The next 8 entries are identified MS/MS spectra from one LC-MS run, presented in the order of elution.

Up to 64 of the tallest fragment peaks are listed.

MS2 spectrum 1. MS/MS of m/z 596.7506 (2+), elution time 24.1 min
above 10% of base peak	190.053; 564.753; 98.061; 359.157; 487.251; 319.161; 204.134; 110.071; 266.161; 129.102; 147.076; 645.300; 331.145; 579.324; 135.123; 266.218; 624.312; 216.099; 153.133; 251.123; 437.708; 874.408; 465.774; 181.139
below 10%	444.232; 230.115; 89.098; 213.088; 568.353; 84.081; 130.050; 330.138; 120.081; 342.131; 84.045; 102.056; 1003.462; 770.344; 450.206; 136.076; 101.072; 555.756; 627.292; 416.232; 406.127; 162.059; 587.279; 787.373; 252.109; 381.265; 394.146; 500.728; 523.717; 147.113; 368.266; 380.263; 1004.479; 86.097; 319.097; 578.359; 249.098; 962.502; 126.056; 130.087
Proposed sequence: [+42.0106]-M[+15.9949]ESYHKPDQ, very strong
Calculated monoisotopic mass: 1191.4866 Da
Cleavages seen: 7 of 8
Fragment matches:
ion	m/z
immonium E-H2O	84.045
immonium K-NH3	84.081
immonium Q	101.072
immonium E	102.056
immonium H	110.071
y1-NH3	130.050
immonium Y	136.076
y1	147.076
a1	162.059
b1	190.053
b2	319.097
y3-NH3	342.131
y3	359.157
b3	406.127
y7^2+	437.708
y4	487.251
b8^2+	523.717
precursor-CH4SO^2+	564.753
y5	624.312
y6-NH3	770.344
y6	787.373
y7	874.408
y8	1003.462

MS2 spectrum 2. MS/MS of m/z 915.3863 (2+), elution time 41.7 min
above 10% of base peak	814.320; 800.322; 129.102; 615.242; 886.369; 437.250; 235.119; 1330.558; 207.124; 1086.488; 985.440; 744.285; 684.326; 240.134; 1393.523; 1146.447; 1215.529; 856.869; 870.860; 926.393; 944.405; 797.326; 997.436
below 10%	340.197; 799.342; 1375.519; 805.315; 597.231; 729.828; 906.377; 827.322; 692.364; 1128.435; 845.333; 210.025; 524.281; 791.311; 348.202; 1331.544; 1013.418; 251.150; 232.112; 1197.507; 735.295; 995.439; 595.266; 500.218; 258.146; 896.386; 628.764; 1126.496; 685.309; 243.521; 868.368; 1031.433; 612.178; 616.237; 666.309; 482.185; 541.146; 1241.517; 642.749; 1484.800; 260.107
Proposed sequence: [-17.0265]-QMEKDETVSDC[+57.0215]SPHIA, very strong
Calculated monoisotopic mass: 1828.7608 Da
Cleavages seen: 12 of 15
Fragment matches:
ion	m/z
internal PH-CO	207.124
internal PH	235.119
internal EK-H2O	240.134
internal HI	251.150
internal EK	258.146
y3	340.197
internal PHI	348.202
y4	437.250
b4	500.218
y5	524.281
b5-H2O	597.231
b5	615.242
y13^2+	729.828
b6	744.285
y7	799.342
b14-H2O^2+	805.315
b14^2+	814.320
b7-H2O	827.322
b7	845.333
y8-H2O	868.368
b15^2+	870.860
y8	886.369
precursor-H2O^2+	906.377
b8-H2O	926.393
b8	944.405
y9	985.440
b9-H2O	1013.418
b9	1031.433
y10	1086.488
y11	1215.529
y12	1330.558
b12-H2O	1375.519
b12	1393.523

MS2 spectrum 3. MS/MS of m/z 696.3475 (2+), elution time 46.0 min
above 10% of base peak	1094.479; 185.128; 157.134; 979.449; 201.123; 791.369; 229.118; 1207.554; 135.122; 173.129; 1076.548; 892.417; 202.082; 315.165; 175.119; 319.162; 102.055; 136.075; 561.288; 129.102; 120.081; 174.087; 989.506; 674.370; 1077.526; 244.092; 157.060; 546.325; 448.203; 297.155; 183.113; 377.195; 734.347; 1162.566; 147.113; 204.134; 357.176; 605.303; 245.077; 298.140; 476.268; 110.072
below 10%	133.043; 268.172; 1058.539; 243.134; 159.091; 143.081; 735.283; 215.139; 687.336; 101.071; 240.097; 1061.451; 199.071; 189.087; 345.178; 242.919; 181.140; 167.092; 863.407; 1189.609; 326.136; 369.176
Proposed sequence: ALIN[+0.9840]STGEEVAMR, very strong
Calculated monoisotopic mass: 1390.6762 Da
Cleavages seen: 10 of 12
Fragment matches:
ion	m/z
immonium E	102.055
a2	157.134
y1	175.119
b2	185.128
internal ST	189.087
internal IN[+0.9840]-CO	201.123
internal IN[+0.9840]	229.118
y3	377.195
y4	476.268
y5	605.303
precursor-H2O^2+	687.336
y6	734.347
y7	791.369
y8	892.417
y9	979.449
y10	1094.479
y11	1207.554

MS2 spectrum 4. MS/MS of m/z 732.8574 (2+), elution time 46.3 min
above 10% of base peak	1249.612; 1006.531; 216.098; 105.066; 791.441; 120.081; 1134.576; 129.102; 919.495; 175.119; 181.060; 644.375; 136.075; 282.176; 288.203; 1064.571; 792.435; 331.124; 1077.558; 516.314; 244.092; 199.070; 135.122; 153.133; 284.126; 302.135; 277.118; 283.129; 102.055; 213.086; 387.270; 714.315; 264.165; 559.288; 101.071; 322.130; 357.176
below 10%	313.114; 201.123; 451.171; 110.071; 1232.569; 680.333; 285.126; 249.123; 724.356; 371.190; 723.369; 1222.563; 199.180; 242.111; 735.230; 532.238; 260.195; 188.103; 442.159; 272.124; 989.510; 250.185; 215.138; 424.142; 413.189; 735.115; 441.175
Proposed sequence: SQDGASQFQEVIR, very strong
Calculated monoisotopic mass: 1463.7005 Da
Cleavages seen: 11 of 12
Fragment matches:
ion	m/z
immonium Q	101.071
immonium E	102.055
immonium F	120.081
y1	175.119
a2	188.103
b2-NH3	199.070
b2	216.098
internal QD	244.092
y2	288.203
b3-H2O	313.114
b3	331.124
internal QEV	357.176
y3	387.270
b5-H2O	441.175
b5-NH3	442.159
y4	516.314
y10-NH3^2+	559.288
y5	644.375
y12-H2O^2+	680.333
y6	791.441
y7	919.495
y8-NH3	989.510
y8	1006.531
y9	1077.558
y11	1249.612

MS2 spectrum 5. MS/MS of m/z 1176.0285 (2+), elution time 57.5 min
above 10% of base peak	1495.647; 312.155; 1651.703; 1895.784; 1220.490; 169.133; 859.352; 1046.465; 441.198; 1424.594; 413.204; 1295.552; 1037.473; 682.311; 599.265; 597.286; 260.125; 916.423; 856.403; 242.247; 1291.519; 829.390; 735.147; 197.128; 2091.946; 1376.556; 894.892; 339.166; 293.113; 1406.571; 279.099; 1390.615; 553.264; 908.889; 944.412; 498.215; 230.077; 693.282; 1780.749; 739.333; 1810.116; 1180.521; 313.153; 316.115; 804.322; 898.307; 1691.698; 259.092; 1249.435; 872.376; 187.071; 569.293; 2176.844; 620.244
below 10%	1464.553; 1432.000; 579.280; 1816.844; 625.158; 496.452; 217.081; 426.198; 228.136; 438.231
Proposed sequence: SATPVDEGVAEDTYSHMEGVASV, strong
Calculated monoisotopic mass: 2350.0271 Da
Cleavages seen: 10 of 22
Fragment matches:
ion	m/z
internal PV-CO	169.133
internal EG	187.071
internal PV	197.128
internal DT	217.081
b3	260.125
internal PVD	312.155
internal AED	316.115
b4-H2O	339.166
internal TPVD	413.204
b5-H2O	438.231
internal PVDE	441.198
internal PVDEG	498.215
b6-H2O	553.264
internal PVDEGV	597.286
b7-H2O	682.311
b8-H2O	739.333
y8	829.390
b9	856.403
y9	916.423
y20-H2O^2+	1037.473
y20^2+	1046.465
y11	1180.521
y12	1295.552
y13-H2O	1406.571
y13	1424.594
y14	1495.647
y16	1651.703
y17	1780.749
y18	1895.784
y20	2091.946

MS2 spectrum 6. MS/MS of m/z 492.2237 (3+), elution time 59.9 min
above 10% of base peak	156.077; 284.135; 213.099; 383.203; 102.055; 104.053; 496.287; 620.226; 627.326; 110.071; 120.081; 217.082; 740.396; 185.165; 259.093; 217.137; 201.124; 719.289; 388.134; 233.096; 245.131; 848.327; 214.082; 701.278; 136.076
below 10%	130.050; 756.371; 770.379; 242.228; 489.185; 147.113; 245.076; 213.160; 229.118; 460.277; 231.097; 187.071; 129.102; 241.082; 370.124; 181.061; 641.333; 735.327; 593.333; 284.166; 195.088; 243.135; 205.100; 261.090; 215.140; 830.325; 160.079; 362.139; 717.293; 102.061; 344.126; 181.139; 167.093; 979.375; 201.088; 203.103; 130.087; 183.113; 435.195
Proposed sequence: MTEEEVEMLVAGH, very strong
Calculated monoisotopic mass: 1473.6480 Da
Cleavages seen: 10 of 12
Fragment matches:
ion	m/z
immonium E	102.055
immonium M	104.053
immonium H	110.071
y1	156.077
internal LV-CO	185.165
y2-H2O	195.088
internal EV-CO	201.124
internal TE-CO	203.103
a2	205.100
y2	213.099
internal LV	213.160
internal ML-CO	217.137
internal EV	229.118
internal TE	231.097
b2	233.096
internal EE-H2O	241.082
internal ML	245.131
internal EE	259.093
internal EM	261.090
y3	284.135
b3-H2O	344.126
b3	362.139
internal EEE-H2O	370.124
y4	383.203
internal EEE	388.134
internal TEEE	489.185
y5	496.287
b5	620.226
y6	627.326
b6-H2O	701.278
b6	719.289
y7	756.371
b7-H2O	830.325
b7	848.327
b8	979.375

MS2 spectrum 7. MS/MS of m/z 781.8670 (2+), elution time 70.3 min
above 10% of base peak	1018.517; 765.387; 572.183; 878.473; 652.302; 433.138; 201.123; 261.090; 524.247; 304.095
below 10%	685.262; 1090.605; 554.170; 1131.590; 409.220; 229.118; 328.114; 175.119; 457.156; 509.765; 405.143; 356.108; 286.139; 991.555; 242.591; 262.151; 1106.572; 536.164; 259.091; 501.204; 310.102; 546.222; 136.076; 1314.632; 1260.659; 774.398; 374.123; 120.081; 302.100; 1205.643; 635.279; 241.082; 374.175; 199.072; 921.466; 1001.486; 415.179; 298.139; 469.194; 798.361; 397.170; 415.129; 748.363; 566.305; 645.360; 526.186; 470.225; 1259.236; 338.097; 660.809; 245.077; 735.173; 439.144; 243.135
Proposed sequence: [-17.0265]-QSEEDLLLQDFSR, very strong
Calculated monoisotopic mass: 1561.7260 Da
Cleavages seen: 11 of 12
Fragment matches:
ion	m/z
immonium F	120.081
y1	175.119
b2	199.072
internal DL-CO	201.123
internal DL	229.118
internal EE-H2O	241.082
internal ED	245.077
internal EE	259.091
y2	262.151
b3-H2O	310.102
b3	328.114
y3	409.220
b4-H2O	439.144
b4	457.156
y4	524.247
b5-H2O	554.170
b5	572.183
y5-NH3	635.279
y5	652.302
b6	685.262
y6-NH3	748.363
y6	765.387
y7	878.473
y8	991.555
y9	1106.572

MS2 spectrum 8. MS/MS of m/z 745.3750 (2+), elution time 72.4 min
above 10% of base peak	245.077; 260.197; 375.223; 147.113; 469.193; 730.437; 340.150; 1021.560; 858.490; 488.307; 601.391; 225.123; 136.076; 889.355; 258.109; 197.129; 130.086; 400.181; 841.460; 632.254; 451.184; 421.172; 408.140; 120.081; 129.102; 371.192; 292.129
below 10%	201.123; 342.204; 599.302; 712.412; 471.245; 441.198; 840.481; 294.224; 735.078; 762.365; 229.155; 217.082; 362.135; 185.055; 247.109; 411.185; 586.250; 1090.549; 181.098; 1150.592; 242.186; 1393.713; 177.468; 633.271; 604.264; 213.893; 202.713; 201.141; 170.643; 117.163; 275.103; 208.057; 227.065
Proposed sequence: [-17.0265]-QLDEYQELLDIK, very strong
Calculated monoisotopic mass: 1488.7348 Da
Cleavages seen: 10 of 11
Fragment matches:
ion	m/z
y1-H2O	129.102
y1-NH3	130.086
immonium Y	136.076
y1	147.113
a2	197.129
internal DE-CO	217.082
b2	225.123
internal DE-H2O	227.065
y2-H2O	242.186
internal DE	245.077
internal QE	258.109
y2	260.197
internal YQ	292.129
b3	340.150
internal LLD	342.204
internal QEL	371.192
y3	375.223
internal DEY	408.140
internal EYQ	421.172
a4	441.198
b4-H2O	451.184
b4	469.193
internal ELLD	471.245
y4	488.307
y5	601.391
a5	604.264
b5	632.254
y6	730.437
y7-H2O	840.481
y7-NH3	841.460
y7	858.490
b7	889.355
y8	1021.560
y9	1150.592

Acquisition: The analysed material came from Homo sapiens. Recorded for this sample: run type: fraction series; material: primary fibroblasts, quiescent; genotype: mixed 1:1: Atg5 knockout and wild type with vector; method: SILAC 13C6 Arg/Lys heavy (wild type) vs light (Atg5-/-), high-pH fractionation, Q Exactive; silac mix: heavy wild type plus vector, light Atg5-/-; fraction: fraction 2. Fragmented by HCD.